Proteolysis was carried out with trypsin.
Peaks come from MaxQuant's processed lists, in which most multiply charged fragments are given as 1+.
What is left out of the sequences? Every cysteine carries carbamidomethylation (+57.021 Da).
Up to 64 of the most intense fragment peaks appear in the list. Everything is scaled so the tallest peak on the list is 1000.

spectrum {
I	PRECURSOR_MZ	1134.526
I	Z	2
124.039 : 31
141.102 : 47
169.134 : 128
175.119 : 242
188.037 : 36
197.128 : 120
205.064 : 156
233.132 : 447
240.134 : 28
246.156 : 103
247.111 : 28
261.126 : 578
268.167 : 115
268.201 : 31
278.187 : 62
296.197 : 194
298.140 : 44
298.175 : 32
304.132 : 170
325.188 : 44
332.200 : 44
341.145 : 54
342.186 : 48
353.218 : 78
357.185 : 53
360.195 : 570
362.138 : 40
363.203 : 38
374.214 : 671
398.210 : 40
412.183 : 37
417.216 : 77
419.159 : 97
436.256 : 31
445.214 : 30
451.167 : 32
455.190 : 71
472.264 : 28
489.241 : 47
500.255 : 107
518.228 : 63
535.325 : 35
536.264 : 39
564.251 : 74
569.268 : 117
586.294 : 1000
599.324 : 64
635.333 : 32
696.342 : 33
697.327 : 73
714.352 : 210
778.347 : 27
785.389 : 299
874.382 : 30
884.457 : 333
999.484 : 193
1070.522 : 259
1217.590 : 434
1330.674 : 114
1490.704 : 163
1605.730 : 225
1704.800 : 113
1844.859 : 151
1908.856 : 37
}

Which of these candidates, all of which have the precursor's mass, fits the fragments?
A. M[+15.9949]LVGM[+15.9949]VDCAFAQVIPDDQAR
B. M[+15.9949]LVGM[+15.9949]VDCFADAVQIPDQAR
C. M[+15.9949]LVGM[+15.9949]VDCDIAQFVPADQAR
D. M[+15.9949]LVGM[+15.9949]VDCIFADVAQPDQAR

Final answer: D, M[+15.9949]LVGM[+15.9949]VDCIFADVAQPDQAR.

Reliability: very strong, 99%
Matched peaks: y1 = 175.119, y2 = 246.156, y3 = 374.214, y4 = 489.241, y5 = 586.294, y6 = 714.352, y7 = 785.389, y8 = 884.457, y9 = 999.484, y10 = 1070.522, y11 = 1217.590, y12 = 1330.674, y13 = 1490.704, y14 = 1605.730, y15 = 1704.800, y17 = 1908.856, b2 = 261.126, b3 = 360.195, b4 = 417.216, b5 = 564.251, b7 = 778.347, y3-NH3 = 357.185, y5-NH3 = 569.268, y6-H2O = 696.342, y6-NH3 = 697.327, y17-CH4SO = 1844.859, b2-CH4SO = 197.128, b3-CH4SO = 296.197, b3-H2O = 342.186, b4-CH4SO = 353.218, b5-CH4SO = 500.255, b6-CH4SO = 599.324, b8-CH4SO = 874.382, a2 = 233.132, a3 = 332.200, GM[+15.9949] internal = 205.064, M[+15.9949]V internal = 247.111, VGM[+15.9949] internal = 304.132, QPD internal = 341.145, M[+15.9949]VD internal = 362.138, AQPD internal = 412.183, GM[+15.9949]VD internal = 419.159